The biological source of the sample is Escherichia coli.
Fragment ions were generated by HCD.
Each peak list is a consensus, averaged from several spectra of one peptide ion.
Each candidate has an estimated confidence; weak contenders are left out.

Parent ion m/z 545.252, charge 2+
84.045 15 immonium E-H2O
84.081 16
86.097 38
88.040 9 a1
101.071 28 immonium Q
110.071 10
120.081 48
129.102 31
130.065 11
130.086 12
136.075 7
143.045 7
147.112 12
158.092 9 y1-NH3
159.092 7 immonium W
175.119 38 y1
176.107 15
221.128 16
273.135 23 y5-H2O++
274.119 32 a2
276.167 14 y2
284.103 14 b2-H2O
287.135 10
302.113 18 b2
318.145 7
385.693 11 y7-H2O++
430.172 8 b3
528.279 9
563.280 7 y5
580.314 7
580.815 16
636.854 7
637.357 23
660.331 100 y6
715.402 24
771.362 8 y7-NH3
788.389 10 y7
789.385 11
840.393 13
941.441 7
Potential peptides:
1. N(deam)WQPSAETR: 99%
Chemical formula: C46H68N14O17 | Theoretical neutral mass: 1088.4887 Da | Backbone bonds with an ion: 5 of 8 | Residues whose order the peaks leave open: N1-W2, S5-E7